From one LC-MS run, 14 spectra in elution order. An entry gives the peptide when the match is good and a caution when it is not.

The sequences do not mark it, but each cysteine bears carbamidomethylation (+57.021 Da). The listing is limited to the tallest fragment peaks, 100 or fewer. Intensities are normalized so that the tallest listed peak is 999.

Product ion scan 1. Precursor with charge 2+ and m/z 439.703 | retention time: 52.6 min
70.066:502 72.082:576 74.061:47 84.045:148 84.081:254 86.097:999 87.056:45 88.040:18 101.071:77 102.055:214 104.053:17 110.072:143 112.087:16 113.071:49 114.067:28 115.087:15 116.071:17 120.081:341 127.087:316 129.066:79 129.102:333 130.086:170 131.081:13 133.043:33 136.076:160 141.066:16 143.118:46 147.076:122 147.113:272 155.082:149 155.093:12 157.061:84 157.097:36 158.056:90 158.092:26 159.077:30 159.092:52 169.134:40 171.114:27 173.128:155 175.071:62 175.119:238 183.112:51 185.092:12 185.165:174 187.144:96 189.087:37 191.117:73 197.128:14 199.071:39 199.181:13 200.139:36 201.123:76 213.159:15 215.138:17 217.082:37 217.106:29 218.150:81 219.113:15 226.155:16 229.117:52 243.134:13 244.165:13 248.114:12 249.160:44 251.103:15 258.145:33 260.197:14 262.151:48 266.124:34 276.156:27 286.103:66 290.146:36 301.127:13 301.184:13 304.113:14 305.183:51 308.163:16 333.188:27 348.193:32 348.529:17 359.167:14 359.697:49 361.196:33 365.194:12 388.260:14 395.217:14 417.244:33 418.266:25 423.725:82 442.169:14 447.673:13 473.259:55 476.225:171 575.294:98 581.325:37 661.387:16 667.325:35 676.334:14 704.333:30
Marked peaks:
175.119: y1 +R
290.146: y2 +D
476.225: y3 +W
575.294: y4 +V
704.333: y5 +E
175.071: b2 +SS
304.113: b3 +E
158.092: y1-NH3
157.061: b2-H2O
286.103: b3-H2O
147.076: a2
72.082: immonium V
84.045: immonium E-H2O
88.040: immonium D
102.055: immonium E
112.087: immonium R-NH3
159.092: immonium W
Possible sequences: {"SSEVWDR": "98%"}
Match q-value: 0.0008
Neutral mass: 877.391 Da

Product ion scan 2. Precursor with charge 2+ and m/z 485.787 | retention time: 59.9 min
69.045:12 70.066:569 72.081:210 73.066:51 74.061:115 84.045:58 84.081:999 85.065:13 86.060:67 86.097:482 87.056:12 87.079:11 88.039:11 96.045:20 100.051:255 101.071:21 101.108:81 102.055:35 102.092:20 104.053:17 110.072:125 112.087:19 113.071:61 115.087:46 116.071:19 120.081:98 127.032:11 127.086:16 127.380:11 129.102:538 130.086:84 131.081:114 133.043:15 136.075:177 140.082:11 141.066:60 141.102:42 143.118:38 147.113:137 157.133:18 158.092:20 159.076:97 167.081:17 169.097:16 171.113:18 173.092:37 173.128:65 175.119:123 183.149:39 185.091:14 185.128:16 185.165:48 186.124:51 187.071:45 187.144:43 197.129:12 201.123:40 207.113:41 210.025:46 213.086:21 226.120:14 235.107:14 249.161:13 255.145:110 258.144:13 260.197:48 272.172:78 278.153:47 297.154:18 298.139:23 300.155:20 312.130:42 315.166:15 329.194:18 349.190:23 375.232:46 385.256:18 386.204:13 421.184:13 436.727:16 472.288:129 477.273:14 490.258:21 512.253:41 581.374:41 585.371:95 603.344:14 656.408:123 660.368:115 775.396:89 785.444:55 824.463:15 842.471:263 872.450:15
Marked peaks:
175.119: y1 +R
272.172: y2 +P
385.256: y3 +L
472.288: y4 +S
585.371: y5 +L
656.408: y6 +A
785.444: y7 +E
842.471: y8 +G
186.124: b2 +KG
315.166: b3 +E
386.204: b4 +A
158.092: y1-NH3
255.145: y2-NH3
824.463: y8-H2O
169.097: b2-NH3
297.154: b3-H2O
298.139: b3-NH3
185.091: b4-NH3^2
101.108: a1
477.273: precursor-NH3^2
70.066: immonium P
84.045: immonium E-H2O
84.081: immonium K-NH3
86.097: immonium L/I
102.055: immonium E
112.087: immonium R-NH3
Possible sequences: {"KGEALSLPR": "99%"}
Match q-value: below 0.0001
Neutral mass: 969.559 Da

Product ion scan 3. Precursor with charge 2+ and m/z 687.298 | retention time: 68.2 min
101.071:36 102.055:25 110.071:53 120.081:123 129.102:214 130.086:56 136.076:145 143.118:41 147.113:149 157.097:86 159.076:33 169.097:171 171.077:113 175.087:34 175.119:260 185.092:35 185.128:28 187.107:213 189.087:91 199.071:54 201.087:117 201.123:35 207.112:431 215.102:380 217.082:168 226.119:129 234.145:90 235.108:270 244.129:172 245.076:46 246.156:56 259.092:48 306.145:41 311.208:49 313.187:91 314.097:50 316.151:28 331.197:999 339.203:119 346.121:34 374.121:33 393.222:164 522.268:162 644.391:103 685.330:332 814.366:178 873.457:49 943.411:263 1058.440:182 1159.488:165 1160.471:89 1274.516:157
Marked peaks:
175.119: y1 +R
246.156: y2 +A
393.222: y3 +F
522.268: y4 +E
685.330: y5 +Y
814.366: y6 +E
943.411: y7 +E
1058.440: y8 +D
1159.488: y9 +T
1274.516: y10 +D
215.102: b2 +VD
316.151: b3 +T
187.107: a2
346.121: int TDE
374.121: int DEE
102.055: immonium E
120.081: immonium F
136.076: immonium Y
Possible sequences: {"VDTDEEYEFAR": "99%"}
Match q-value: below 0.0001
Neutral mass: 1372.581 Da

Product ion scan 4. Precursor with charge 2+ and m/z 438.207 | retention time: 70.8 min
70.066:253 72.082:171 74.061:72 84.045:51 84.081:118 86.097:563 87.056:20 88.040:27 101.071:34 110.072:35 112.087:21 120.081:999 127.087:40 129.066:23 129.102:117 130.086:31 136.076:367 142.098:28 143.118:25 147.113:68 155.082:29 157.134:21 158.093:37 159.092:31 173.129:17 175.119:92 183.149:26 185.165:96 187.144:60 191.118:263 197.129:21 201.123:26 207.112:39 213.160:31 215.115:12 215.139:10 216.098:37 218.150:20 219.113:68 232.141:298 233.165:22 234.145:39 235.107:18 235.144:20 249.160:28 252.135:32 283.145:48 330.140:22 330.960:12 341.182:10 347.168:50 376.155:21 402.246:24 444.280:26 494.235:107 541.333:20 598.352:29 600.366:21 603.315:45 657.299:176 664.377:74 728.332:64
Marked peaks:
175.119: y1 +R
232.141: y2 +G
347.168: y3 +D
494.235: y4 +F
657.299: y5 +Y
728.332: y6 +A
219.113: b2 +FA
158.093: y1-NH3
215.115: y2-NH3
330.140: y3-NH3
191.118: a2
207.112: int AY-CO
235.107: int AY
88.040: immonium D
112.087: immonium R-NH3
120.081: immonium F
136.076: immonium Y
Possible sequences: {"FAYFDGR": "99%"}
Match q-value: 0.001
Neutral mass: 874.399 Da

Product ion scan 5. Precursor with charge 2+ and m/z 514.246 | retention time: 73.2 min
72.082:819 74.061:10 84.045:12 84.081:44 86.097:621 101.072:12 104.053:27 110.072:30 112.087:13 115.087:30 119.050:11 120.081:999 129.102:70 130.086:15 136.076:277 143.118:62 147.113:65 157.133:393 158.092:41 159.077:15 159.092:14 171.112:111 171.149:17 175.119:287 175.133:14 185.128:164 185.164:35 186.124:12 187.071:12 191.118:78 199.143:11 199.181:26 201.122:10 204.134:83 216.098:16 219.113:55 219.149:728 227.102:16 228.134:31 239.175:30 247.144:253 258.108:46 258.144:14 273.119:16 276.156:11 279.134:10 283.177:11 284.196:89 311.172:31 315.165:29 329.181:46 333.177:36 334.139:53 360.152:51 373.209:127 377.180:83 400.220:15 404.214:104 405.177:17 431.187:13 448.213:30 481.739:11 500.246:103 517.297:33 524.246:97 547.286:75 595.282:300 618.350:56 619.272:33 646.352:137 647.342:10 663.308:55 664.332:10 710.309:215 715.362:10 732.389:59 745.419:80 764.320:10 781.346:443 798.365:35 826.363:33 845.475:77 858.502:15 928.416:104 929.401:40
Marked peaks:
175.119: y1 +R
377.180: y3 +SD
524.246: y4 +F
595.282: y5 +A
710.309: y6 +D
781.346: y7 +A
928.416: y8 +F
247.144: b2 +VF
158.092: y1-NH3
273.119: y2-NH3
360.152: y3-NH3
764.320: y7-NH3
219.149: a2
159.077: int AD-CO
187.071: int AD
191.118: int FA-CO
219.113: int FA
258.108: int ADA
334.139: int FAD
405.177: int FADA
72.082: immonium V
112.087: immonium R-NH3
120.081: immonium F
Possible sequences: {"VFADAFSDR": "99%"}
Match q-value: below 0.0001
Neutral mass: 1026.477 Da
Looks chimeric with: VALVVVTGDR [z=2] - b2 171.112, b3 284.196, y4 448.213, y5 547.286, y6 646.352, y7 745.419, y8 858.502

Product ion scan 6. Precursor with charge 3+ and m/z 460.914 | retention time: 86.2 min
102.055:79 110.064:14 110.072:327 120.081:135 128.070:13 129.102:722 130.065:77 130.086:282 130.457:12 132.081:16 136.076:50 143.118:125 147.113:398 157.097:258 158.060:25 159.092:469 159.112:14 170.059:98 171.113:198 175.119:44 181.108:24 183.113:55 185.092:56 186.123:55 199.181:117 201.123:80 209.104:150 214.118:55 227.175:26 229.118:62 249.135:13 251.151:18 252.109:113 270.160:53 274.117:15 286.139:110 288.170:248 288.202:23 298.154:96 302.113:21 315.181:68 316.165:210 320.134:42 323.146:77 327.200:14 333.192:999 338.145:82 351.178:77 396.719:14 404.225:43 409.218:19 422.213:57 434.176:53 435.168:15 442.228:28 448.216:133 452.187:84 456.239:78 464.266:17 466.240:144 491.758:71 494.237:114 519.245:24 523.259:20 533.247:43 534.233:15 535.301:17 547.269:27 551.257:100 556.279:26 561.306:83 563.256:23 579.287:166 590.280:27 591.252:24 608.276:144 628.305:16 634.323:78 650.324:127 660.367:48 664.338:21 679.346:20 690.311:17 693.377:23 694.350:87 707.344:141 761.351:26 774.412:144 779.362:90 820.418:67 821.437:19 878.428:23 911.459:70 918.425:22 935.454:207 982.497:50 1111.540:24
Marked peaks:
147.113: y1 +K
333.192: y2 +W
448.216: y3 +D
561.306: y4 +I
660.367: y5 +V
774.412: y6 +N
911.459: y7 +H
456.239: y7^2
982.497: y8 +A
491.758: y8^2
1111.540: y9 +E
556.279: y9^2
634.323: y11^2 +GV
171.113: b2 +LG
820.418: b8
129.102: y1-H2O
130.086: y1-NH3
315.181: y2-H2O
316.165: y2-NH3
547.269: y9-H2O^2
143.118: a2
157.097: int GV
181.108: int AH-CO
186.123: int NV-CO
201.123: int VE-CO
209.104: int AH
214.118: int NV
229.118: int VE
252.109: int HN
274.117: int DW-CO
286.139: int GVE
302.113: int DW
320.134: int EAH-H2O
323.146: int AHN
327.200: int NVI
338.145: int EAH
351.178: int HNV
422.213: int AHNV
442.228: int NVID
452.187: int EAHN
102.055: immonium E
110.072: immonium H
159.092: immonium W
Possible sequences: {"LGVEAHNVIDWK": "99%"}
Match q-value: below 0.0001
Neutral mass: 1379.720 Da

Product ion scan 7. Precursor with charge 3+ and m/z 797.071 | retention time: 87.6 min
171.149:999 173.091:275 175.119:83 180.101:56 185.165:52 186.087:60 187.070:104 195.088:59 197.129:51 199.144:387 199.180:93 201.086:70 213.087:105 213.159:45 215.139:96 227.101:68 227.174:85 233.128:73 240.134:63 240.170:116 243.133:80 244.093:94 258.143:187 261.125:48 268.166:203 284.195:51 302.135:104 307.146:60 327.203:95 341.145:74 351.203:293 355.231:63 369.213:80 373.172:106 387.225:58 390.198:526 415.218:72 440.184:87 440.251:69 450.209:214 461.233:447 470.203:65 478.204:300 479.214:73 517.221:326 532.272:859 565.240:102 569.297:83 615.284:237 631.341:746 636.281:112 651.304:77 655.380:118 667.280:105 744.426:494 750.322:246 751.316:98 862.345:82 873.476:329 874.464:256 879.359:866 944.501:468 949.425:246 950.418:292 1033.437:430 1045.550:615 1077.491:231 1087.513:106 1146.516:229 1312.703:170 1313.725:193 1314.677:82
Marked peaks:
390.198: y3 +NEK
461.233: y4 +A
532.272: y5 +A
631.341: y6 +V
744.426: y7 +L
873.476: y8 +E
944.501: y9 +A
1045.550: y10 +T
1312.703: y13 +PGI
199.144: b2 +VV
1077.491: b11
258.143: y2-H2O
373.172: y3-NH3
1087.513: y22-NH3^2
171.149: a2
173.091: int TA
185.165: int LV-CO
186.087: int AN
187.070: int DA
195.088: int GH
197.129: int VP
201.086: int AE
213.087: int PD
213.159: int LV
215.139: int IT
227.101: int EP
243.133: int EL
244.093: int NE
268.166: int PGI
284.195: int LVA
302.135: int TAE
341.145: int NEP
355.231: int LVAA
369.213: int PGIT
415.218: int ITAE
440.251: int PGITA
478.204: int PDAGH
565.240: int PDAGHS
Possible sequences: {"VVPDAGHSANEPGITAELVAANEK": "90%"}
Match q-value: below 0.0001
Source protein: Proline iminopeptidase (LOC100793450, I1ME45)
Location: 358-381
Organism: Glycine max
Neutral mass: 2388.191 Da

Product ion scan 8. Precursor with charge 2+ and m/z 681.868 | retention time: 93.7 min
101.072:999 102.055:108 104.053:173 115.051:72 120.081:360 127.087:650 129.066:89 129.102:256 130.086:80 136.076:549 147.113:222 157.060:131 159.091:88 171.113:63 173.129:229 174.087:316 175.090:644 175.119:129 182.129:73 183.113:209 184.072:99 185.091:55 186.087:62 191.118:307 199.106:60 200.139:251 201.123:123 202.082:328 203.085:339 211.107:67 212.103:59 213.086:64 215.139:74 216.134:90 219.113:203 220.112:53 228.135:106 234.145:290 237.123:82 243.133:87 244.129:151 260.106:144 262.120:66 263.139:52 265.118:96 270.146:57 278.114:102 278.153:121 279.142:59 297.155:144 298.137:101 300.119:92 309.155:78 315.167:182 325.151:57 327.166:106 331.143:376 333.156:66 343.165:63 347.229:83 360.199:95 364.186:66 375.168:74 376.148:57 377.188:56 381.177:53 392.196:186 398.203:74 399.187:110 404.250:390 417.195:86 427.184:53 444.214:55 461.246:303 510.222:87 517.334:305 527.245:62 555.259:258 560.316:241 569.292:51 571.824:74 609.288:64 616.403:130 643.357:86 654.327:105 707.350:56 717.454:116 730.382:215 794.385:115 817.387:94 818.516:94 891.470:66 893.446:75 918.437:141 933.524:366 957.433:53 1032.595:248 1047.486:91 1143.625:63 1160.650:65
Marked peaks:
147.113: y1 +K
234.145: y2 +S
347.229: y3 +L
404.250: y4 +G
517.334: y5 +L
616.403: y6 +V
717.454: y7 +T
933.524: y9 +DT
1032.595: y10 +V
1160.650: y11 +Q
203.085: b2 +AM
331.143: b3 +Q
129.102: y1-H2O
130.086: y1-NH3
216.134: y2-H2O
1143.625: y11-NH3
571.824: y11-H2O^2
175.090: a2
417.195: int VDTT
101.072: immonium Q
104.053: immonium M
Possible sequences: {"AMQVDTTVLGLSK": "99%"}
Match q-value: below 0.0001
Neutral mass: 1361.721 Da
Looks chimeric with: NSLETYVYNMK [z=2] - b2 202.082, y2 278.153, b3 315.167, y3 392.196, y4 555.259, y5 654.327, y6 817.387, y7 918.437, y8 1047.486

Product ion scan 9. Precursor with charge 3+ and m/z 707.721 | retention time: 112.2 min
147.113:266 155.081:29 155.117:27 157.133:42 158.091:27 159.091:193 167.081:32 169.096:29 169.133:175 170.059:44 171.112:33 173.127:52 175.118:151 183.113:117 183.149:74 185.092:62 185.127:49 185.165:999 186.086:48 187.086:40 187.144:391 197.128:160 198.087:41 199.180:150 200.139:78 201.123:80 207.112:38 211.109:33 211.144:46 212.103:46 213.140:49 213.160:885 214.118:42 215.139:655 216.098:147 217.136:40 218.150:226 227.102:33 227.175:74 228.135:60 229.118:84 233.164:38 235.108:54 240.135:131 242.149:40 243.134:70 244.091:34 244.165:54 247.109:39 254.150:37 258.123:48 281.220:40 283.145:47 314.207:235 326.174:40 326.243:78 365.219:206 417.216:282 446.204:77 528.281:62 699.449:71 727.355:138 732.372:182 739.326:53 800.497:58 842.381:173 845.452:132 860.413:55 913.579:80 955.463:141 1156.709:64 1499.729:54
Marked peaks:
147.113: y1 +K
218.150: y2 +A
365.219: y3 +F
183.113: y3^2
528.281: y4 +Y
732.372: y6 +GF
845.452: y7 +I
213.160: b2 +VL
326.243: b3 +I
200.139: y2-H2O
201.123: y2-NH3
185.165: a2
Possible sequences: {"VLIVNTNSGGHAIIGFYFAK": "90%"}
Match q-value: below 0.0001
Neutral mass: 2120.141 Da

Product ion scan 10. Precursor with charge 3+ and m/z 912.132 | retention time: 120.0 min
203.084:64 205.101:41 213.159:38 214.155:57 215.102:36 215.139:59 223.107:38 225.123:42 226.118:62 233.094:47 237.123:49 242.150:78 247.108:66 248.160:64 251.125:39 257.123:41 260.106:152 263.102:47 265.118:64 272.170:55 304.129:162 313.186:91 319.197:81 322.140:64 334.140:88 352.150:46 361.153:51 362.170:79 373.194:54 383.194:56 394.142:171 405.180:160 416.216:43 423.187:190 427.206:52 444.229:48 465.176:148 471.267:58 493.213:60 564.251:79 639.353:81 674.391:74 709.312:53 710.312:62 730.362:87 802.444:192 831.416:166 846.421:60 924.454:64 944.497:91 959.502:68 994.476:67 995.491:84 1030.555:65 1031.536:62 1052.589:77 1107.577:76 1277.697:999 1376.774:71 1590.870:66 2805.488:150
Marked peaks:
248.160: y2 +TK
319.197: y3 +A
674.391: y6 +NQL
802.444: y7 +Q
1052.589: y9 +HI
1277.697: y11 +PQ
639.353: y11^2
1376.774: y12 +V
1590.870: y14 +DV
322.140: b3 +ASY
423.187: b4 +T
304.129: b3-H2O
405.180: b4-H2O
203.084: int AM
205.101: int TM-CO
214.155: int QL-CO
215.102: int DV
226.118: int PQ
233.094: int TM
237.123: int YT-CO
242.150: int QL
247.108: int YT-H2O
260.106: int MQ
263.102: int FD
265.118: int YT
313.186: int QLA
334.140: int SYT-H2O
352.150: int SYT
361.153: int TMQ
362.170: int FDV
373.194: int MQL
394.142: int MFD
444.229: int MQLA
493.213: int MFDV
Possible sequences: {"ASYTMQLAMFDVVPQHIQNQLATK": "90%"}
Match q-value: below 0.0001
Neutral mass: 2733.374 Da

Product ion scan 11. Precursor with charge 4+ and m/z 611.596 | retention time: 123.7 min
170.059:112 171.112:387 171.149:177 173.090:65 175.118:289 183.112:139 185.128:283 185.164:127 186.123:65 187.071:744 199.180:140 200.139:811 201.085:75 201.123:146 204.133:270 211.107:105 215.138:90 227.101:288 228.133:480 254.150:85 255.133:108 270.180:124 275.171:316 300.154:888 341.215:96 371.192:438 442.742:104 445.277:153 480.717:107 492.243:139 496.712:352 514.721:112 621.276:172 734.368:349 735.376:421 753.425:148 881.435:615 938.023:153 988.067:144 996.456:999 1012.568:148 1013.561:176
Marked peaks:
204.133: y2 +GK
275.171: y3 +A
445.277: y5 +GI
1012.568: y10
938.023: y18^2
187.071: b2 +DA
300.154: b3 +L
371.192: b4 +A
186.123: y2-H2O
270.180: int AVV
341.215: int AVVA
Possible sequences: {"DALAVVAEVAHQVKPEEIVGIAGK": "90%"}
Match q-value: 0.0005
Source protein: Uncharacterized protein (LOC100802040, I1LMA5)
Location: 365-388
Organism: Glycine max
Neutral mass: 2442.355 Da

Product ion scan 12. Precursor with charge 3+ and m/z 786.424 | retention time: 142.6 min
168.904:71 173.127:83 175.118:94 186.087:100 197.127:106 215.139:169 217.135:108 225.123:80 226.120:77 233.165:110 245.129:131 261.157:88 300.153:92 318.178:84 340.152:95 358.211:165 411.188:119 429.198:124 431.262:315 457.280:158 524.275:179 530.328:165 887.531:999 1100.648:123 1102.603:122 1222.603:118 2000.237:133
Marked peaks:
261.157: y2 +NK
318.178: y3 +G
431.262: y4 +L
530.328: y5 +V
887.531: y8 +PFL
1100.648: y10 +NV
429.198: b4
225.123: b2-H2O
340.152: b3-H2O
411.188: b4-H2O
524.275: b5-H2O
215.139: a2
186.087: int AN
197.127: int VP
217.135: int PF-CO
245.129: int PF
300.153: int LDA
358.211: int PFL
457.280: int VPFL
Possible sequences: {"ELDALLSDESLANVPFLVLGNK": "90%"}
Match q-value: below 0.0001
Neutral mass: 2356.250 Da

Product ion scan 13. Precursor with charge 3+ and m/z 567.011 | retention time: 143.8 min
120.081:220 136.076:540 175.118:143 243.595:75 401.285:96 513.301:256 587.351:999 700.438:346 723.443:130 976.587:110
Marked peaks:
175.118: y1 +R
401.285: y3 +LL
587.351: y5 +GE
700.438: y6 +I
976.587: y8 +YL
513.301: b5
723.443: b7 +PI
136.076: immonium Y
Possible sequences: {"KSSPLPIYLIGELLR": "90%"}
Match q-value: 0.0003
Neutral mass: 1698.011 Da

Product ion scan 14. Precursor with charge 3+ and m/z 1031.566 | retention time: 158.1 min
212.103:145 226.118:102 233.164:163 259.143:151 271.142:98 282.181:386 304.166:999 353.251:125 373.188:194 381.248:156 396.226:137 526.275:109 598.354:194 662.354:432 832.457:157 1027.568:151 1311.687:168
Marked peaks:
662.354: y6
832.457: y8 +GL
1311.687: y13
304.166: b3 +GVF
598.354: y6-CH4SO
212.103: int NP
282.181: int PAL
381.248: int PALV
396.226: int INPA
Possible sequences: {"GVFINPALVEPFGLTLIEAAAHGLPM(ox)VATK": "60%"}
Neutral mass: 3091.676 Da

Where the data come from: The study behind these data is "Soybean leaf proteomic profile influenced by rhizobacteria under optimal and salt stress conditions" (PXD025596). Material from Glycine max was analysed. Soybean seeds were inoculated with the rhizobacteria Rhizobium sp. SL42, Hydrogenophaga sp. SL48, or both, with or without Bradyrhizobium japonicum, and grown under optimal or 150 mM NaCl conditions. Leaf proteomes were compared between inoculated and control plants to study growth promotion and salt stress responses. Sample details: material: leaf; setting: growth chamber, vermiculite; time: 28 days after planting. Peptides were generated by digestion with trypsin. Note that the instrument was Q Exactive HF.